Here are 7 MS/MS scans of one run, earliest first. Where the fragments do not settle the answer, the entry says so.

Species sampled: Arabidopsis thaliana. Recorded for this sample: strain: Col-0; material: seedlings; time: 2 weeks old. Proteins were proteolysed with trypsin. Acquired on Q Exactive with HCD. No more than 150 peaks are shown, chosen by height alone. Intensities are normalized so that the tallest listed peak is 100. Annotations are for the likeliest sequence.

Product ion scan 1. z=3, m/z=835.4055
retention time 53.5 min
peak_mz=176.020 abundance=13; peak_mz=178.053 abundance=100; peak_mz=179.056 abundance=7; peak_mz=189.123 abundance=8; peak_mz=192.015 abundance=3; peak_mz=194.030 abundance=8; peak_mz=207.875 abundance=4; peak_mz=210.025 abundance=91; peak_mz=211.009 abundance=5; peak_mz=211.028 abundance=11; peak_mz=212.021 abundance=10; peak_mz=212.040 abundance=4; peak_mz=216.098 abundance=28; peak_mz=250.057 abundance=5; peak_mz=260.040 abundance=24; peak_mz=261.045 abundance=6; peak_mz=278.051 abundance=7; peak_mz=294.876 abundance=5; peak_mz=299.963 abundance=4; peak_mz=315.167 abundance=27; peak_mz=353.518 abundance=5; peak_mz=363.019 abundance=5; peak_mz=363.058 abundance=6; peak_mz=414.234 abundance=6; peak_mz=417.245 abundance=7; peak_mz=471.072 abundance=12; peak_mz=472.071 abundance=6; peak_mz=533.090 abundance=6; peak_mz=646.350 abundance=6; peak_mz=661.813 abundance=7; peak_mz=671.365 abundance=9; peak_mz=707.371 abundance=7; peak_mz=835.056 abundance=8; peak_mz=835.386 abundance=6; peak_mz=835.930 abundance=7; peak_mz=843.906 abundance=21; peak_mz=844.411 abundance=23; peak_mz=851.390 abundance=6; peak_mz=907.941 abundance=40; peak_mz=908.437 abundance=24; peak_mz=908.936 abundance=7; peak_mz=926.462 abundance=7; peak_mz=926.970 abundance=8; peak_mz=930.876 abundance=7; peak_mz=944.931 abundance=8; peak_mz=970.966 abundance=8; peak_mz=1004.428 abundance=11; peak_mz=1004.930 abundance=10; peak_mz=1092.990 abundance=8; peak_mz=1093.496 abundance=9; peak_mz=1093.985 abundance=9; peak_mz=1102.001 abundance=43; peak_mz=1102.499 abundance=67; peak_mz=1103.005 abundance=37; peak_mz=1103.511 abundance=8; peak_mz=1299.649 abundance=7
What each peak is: [(189.12, "y2"), (216.10, "b2"), (315.17, "b3"), (414.23, "b4"), (671.37, "b6"), (707.37, "b13²⁺"), (843.91, "b16²⁺"), (844.41, "b16²⁺ iso1"), (907.94, "b17²⁺"), (908.44, "b17²⁺ iso1"), (908.94, "b17²⁺ iso2"), (1092.99, "b20-H2O²⁺"), (1093.50, "b20-H2O²⁺ iso1"), (1102.00, "b20²⁺"), (1102.50, "b20²⁺ iso1"), (1103.01, "b20²⁺ iso2"), (1103.51, "b20²⁺ iso3"), (1299.65, "b12")]
First choice: SQVVKEGYTIHGNTGDQWSDLLG
Estimated probability: 90%
Other contenders: none close
Error: -1.3 ppm
Peptide ends: one end was not made by the enzyme
Residues the ladder does not order: S1-Q2, K5-E6, G7-G12, T14-D16, W18-D20, L22-G23

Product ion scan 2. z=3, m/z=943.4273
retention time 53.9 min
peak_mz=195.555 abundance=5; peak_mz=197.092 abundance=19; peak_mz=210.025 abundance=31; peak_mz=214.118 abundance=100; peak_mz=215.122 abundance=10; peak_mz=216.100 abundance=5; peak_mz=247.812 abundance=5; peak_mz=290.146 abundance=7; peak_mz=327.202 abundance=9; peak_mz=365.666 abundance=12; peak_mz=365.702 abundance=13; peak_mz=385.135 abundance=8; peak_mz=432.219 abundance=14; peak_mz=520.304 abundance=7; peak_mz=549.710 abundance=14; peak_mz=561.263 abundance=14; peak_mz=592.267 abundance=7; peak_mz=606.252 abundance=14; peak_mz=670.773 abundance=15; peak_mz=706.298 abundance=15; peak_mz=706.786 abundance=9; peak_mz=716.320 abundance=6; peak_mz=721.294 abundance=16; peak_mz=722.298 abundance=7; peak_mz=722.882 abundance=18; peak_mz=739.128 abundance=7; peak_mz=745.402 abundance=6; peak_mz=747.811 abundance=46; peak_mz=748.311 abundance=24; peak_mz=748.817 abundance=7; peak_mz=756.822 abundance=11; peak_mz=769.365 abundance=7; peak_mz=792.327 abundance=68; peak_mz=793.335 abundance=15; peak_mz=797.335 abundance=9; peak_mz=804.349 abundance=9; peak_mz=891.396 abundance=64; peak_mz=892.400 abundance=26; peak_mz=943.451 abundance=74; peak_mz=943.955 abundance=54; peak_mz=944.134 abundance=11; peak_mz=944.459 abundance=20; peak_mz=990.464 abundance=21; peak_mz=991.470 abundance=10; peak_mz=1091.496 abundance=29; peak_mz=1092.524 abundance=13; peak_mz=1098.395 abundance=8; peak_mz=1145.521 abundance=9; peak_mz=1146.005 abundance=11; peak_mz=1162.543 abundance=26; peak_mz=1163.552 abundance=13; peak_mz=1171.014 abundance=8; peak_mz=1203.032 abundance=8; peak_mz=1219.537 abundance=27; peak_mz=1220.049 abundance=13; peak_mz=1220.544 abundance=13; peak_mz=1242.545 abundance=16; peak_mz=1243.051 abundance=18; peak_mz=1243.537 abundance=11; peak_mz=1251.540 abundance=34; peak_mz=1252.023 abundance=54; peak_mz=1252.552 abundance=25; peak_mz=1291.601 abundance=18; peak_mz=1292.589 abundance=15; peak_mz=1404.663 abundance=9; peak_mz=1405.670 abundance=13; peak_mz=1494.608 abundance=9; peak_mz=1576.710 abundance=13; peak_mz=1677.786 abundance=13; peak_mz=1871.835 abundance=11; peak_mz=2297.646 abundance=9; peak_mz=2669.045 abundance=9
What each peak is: [(197.09, "b2-NH3"), (214.12, "b2"), (215.12, "b2 iso1"), (290.15, "y2"), (327.20, "b3"), (385.14, "internal PN[+0.9840]GD"), (432.22, "y4"), (561.26, "y5"), (721.29, "y6"), (722.30, "y6 iso1"), (769.37, "b15²⁺"), (792.33, "y7"), (793.34, "y7 iso1"), (891.40, "y8"), (892.40, "y8 iso1"), (990.46, "y9"), (991.47, "y9 iso1"), (1091.50, "y10"), (1145.52, "y22²⁺"), (1162.54, "y11"), (1163.55, "y11 iso1"), (1171.01, "y23-CH4SO²⁺"), (1203.03, "y23²⁺"), (1219.54, "y24-CH4SO²⁺"), (1220.05, "y24-CH4SO²⁺ iso1"), (1220.54, "y24-CH4SO²⁺ iso2"), (1242.55, "y24-H2O²⁺"), (1243.05, "y24-H2O²⁺ iso1"), (1251.54, "y24²⁺"), (1291.60, "y12"), (1404.66, "y13"), (1405.67, "y13 iso1"), (1576.71, "y15"), (1677.79, "y16"), (1871.84, "y18")]
First choice: VNLPN[+0.9840]GDM[+15.9949]VGHTGDIEATVVAC[+57.0215]EAADR
Estimated probability: 60%
Other contenders: none close

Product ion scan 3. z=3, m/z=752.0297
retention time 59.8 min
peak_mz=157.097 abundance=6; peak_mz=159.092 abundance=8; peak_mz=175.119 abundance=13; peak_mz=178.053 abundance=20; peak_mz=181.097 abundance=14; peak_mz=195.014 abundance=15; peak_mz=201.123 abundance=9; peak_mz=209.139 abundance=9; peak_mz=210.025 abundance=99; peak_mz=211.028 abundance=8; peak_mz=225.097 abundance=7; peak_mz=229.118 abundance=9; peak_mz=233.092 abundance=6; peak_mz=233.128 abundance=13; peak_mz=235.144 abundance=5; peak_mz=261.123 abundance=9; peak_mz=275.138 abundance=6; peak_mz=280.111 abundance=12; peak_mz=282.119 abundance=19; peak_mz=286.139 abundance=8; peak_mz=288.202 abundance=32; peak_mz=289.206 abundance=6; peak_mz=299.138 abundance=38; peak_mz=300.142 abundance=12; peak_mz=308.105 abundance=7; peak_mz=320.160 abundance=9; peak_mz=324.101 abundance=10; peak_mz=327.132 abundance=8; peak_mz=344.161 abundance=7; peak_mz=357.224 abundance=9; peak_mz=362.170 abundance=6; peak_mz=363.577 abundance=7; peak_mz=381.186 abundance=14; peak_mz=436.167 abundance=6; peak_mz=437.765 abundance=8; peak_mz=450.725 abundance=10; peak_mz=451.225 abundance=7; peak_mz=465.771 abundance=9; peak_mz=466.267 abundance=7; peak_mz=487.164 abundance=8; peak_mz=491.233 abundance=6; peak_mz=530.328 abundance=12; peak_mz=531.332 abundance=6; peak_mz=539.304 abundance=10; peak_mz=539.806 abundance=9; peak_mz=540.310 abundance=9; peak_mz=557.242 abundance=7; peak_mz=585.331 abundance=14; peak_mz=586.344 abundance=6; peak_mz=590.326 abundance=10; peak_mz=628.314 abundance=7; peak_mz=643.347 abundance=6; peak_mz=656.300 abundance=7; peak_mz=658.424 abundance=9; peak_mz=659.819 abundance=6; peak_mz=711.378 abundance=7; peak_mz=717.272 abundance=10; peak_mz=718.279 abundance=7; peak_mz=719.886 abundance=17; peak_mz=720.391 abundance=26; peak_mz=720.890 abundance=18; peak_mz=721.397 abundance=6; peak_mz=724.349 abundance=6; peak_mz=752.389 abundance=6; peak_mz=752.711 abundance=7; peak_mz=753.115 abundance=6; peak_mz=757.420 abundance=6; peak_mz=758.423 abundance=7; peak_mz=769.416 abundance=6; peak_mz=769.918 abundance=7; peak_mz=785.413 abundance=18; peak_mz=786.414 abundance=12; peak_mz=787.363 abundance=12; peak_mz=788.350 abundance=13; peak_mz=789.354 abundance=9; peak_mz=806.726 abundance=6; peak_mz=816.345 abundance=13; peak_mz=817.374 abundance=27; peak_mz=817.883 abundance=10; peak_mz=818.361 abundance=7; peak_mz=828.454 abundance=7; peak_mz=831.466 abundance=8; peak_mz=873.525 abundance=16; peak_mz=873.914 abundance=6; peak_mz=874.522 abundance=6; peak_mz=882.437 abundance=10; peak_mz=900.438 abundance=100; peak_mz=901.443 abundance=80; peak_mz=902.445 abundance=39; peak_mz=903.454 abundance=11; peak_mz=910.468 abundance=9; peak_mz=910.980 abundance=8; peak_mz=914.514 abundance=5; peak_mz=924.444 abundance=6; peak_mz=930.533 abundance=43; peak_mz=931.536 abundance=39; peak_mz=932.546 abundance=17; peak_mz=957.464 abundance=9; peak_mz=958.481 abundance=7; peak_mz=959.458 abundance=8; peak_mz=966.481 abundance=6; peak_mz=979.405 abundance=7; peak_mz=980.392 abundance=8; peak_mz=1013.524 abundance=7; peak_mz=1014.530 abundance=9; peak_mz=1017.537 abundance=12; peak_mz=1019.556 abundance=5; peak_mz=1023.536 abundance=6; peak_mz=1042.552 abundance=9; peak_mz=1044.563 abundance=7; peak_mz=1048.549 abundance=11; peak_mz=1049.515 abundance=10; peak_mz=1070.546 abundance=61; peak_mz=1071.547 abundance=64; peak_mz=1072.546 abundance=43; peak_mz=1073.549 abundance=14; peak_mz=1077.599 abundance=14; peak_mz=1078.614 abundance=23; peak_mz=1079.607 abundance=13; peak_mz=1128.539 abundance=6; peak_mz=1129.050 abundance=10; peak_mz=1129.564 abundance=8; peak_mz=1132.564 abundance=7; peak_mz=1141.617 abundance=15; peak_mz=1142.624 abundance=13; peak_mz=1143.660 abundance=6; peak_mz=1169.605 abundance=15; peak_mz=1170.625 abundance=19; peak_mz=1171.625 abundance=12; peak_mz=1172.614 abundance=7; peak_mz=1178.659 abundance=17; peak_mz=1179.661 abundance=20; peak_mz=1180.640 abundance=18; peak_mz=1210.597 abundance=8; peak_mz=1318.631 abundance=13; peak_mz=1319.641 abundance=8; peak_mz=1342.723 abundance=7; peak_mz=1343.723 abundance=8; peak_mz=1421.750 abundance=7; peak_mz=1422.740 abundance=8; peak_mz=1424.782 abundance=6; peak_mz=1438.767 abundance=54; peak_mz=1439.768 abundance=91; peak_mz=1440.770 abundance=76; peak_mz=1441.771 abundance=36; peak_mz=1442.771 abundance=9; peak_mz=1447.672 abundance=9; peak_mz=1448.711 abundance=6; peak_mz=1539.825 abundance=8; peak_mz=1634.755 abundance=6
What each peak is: [(157.10, "b2"), (159.09, "imm W"), (320.16, "b3"), (659.82, "y12²⁺"), (724.35, "y13²⁺"), (817.37, "y14²⁺"), (817.88, "y14²⁺ iso1"), (831.47, "y8"), (873.91, "y15²⁺"), (924.44, "y16²⁺"), (959.46, "y17-NH3²⁺"), (1017.54, "y9"), (1049.52, "y18²⁺"), (1132.56, "y10"), (1318.63, "y12"), (1319.64, "y12 iso1"), (1447.67, "y13")]
First choice: GVYSTLWEADDWATRGGIEK
Estimated probability: 70%
Other contenders: GVYSTLWEADDWATRGGLEK [20%]

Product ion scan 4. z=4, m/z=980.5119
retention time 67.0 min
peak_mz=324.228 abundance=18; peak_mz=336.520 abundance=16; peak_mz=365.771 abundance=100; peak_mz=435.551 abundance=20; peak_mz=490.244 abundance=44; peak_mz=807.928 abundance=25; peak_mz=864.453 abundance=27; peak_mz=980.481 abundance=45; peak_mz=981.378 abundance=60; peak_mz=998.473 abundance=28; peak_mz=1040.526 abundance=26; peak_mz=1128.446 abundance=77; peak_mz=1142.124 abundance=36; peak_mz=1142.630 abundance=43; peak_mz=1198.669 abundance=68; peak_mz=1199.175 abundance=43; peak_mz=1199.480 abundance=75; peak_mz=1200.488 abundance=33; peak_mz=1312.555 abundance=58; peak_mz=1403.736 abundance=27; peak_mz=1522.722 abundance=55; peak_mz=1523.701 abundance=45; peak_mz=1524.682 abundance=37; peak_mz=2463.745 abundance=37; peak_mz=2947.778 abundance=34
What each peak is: [(324.23, "internal IPI"), (490.24, "y4"), (1128.45, "y9"), (1142.12, "b21²⁺"), (1142.63, "b21²⁺ iso1"), (1198.67, "b22²⁺"), (1199.18, "b22²⁺ iso1"), (1199.48, "y10"), (1200.49, "y10 iso1"), (1312.56, "y11")]
First choice: LLILTDPRTDHQPIKEGALGNIPIIAFC[+57.0215]DTDSPMR with an M+1 precursor
Estimated probability: 60%
Other contenders: none close

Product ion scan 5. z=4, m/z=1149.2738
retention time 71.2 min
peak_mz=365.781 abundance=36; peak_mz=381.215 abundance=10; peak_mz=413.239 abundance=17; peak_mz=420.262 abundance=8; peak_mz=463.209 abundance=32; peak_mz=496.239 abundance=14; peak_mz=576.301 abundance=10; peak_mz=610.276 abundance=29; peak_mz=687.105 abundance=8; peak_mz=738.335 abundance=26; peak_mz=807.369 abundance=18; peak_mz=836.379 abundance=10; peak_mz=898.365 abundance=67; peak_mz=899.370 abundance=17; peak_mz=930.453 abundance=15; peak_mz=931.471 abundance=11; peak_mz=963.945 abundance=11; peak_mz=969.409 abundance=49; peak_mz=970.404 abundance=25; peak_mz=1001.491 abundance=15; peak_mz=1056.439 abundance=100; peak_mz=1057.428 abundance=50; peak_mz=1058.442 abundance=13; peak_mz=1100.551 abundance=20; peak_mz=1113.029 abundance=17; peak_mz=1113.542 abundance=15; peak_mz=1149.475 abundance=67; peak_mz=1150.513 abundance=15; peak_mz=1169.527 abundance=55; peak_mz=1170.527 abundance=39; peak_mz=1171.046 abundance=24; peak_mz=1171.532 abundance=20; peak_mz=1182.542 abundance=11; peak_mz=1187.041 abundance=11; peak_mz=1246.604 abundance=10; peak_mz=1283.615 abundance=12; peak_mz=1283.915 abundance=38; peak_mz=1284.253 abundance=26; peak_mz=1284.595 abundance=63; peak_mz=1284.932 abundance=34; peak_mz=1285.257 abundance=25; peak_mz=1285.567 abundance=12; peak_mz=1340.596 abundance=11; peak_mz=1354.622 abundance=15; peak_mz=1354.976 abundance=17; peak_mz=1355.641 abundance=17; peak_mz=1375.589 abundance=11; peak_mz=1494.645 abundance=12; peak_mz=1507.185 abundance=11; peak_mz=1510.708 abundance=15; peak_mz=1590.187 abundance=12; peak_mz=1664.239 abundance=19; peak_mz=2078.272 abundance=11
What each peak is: [(413.24, "b4"), (463.21, "y3"), (576.30, "b5"), (610.28, "y4"), (738.34, "y5"), (807.37, "b7"), (898.37, "y6"), (899.37, "y6 iso1"), (969.41, "y7"), (1056.44, "y8"), (1169.53, "y9"), (1170.53, "y9 iso1"), (1171.53, "y9 iso2")]
First choice: GIELYC[+57.0215]APTADGSKEWQSSM[+15.9949]LHIAIEGGC[+57.0215]FVLSAC[+57.0215]QFC[+57.0215]QR with an M+1 precursor
Estimated probability: 65%
Other contenders: GIELYC[+57.0215]APTADGSKEW[+15.9949]QSSMLHIAIEGGC[+57.0215]FVLSAC[+57.0215]QFC[+57.0215]QR with an M+1 precursor [15%]; GIELYC[+57.0215]APTADGSKEWQSSMLH[+15.9949]IAIEGGC[+57.0215]FVLSAC[+57.0215]QFC[+57.0215]QR with an M+1 precursor [5%]

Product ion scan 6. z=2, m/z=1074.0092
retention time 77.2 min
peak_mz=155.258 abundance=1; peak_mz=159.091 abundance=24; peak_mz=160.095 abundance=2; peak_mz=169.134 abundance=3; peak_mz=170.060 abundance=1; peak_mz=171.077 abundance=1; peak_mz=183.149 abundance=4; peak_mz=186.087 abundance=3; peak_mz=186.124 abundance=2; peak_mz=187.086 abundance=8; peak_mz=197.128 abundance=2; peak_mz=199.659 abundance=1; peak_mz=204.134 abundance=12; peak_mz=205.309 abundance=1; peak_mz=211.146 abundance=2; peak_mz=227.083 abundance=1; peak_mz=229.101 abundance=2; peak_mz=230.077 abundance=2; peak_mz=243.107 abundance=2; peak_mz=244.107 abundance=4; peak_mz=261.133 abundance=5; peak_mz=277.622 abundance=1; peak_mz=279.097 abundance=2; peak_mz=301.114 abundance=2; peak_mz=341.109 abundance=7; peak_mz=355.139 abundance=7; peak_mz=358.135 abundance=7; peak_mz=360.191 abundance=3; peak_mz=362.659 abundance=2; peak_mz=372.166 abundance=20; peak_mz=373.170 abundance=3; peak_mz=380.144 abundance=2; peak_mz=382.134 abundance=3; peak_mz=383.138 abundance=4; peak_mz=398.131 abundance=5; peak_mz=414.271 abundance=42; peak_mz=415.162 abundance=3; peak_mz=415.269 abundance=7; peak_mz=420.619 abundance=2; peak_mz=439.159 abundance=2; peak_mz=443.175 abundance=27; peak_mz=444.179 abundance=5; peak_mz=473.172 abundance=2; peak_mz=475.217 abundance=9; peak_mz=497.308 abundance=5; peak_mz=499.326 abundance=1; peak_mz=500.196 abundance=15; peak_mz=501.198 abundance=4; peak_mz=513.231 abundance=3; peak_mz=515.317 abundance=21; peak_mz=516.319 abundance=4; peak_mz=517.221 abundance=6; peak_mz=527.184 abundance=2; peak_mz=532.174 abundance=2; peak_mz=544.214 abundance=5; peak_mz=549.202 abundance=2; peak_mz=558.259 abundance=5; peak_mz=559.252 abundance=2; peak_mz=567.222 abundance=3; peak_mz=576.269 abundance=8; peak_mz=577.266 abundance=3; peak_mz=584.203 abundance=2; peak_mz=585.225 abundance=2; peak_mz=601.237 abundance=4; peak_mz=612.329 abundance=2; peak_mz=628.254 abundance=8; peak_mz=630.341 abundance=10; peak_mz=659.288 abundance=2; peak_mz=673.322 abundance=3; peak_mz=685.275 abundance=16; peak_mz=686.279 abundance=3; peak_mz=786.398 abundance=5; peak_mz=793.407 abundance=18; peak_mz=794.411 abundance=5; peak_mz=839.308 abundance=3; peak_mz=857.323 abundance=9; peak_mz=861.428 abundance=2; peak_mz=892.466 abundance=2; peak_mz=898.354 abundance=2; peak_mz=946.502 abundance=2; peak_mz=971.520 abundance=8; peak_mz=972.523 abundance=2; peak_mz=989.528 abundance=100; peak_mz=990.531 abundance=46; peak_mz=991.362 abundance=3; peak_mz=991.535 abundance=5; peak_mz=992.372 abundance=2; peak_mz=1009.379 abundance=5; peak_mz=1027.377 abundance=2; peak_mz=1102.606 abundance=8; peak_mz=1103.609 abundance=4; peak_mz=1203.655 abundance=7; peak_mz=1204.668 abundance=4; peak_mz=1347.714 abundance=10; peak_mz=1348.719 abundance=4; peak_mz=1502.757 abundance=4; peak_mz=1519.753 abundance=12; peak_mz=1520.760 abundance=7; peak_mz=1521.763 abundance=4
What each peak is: [(159.09, "imm W"), (160.10, "imm W iso1"), (169.13, "internal PV-CO"), (186.09, "internal GQ"), (186.12, "y2-H2O"), (197.13, "internal PV"), (204.13, "y2"), (229.10, "a2"), (230.08, "internal GDG"), (243.11, "internal GQG"), (244.11, "internal WG"), (279.10, "internal YD"), (301.11, "internal QGD"), (358.14, "internal GQGD"), (360.19, "internal PVY"), (372.17, "internal WGQ"), (373.17, "internal WGQ iso1"), (380.14, "internal YDT"), (414.27, "y4"), (443.18, "b3"), (444.18, "b3 iso1"), (475.22, "internal PVYD"), (497.31, "y5-H2O"), (500.20, "b4"), (501.20, "b4 iso1"), (515.32, "y5"), (516.32, "y5 iso1"), (576.27, "internal PVYDT"), (612.33, "y6-H2O"), (628.25, "b5"), (630.34, "y6"), (673.32, "internal PVYDTP"), (685.28, "b6"), (686.28, "b6 iso1"), (793.41, "y7"), (794.41, "y7 iso1"), (839.31, "b8-H2O"), (857.32, "b8"), (971.52, "y9-H2O"), (972.52, "y9-H2O iso1"), (989.53, "y9"), (990.53, "y9 iso1"), (991.54, "y9 iso2"), (1102.61, "y10"), (1103.61, "y10 iso1"), (1203.66, "y11"), (1204.67, "y11 iso1"), (1347.71, "y13"), (1348.72, "y13 iso1"), (1519.75, "y15"), (1520.76, "y15 iso1"), (1521.76, "y15 iso2")]
First choice: C[+39.9949]IWGQGDGSTIPVYDTPIGK
Estimated probability: 70%
Other contenders: none close

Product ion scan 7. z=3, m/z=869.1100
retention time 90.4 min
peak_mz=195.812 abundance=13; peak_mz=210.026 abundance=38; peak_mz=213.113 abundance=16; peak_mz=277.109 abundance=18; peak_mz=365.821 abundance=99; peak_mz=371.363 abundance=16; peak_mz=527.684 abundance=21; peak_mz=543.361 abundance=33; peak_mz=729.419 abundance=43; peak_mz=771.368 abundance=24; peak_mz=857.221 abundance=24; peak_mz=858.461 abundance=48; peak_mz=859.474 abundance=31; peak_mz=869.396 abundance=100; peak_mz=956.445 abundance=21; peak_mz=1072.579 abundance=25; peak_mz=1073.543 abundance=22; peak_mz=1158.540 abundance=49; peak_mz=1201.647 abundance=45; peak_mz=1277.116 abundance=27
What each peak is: [(543.36, "y5"), (729.42, "y7"), (771.37, "b7"), (858.46, "y8"), (1072.58, "y10"), (1158.54, "b12"), (1201.65, "y11")]
First choice: DGRDVLDGSSVGFVETLEADLAALR
Estimated probability: 90%
Other contenders: none close
Error: +1.9 ppm
Peptide ends: one end was not made by the enzyme
Residues the ladder does not order: D1-D7, G8-G12, F13-V14, T16-L17, A19-D20, L21-R25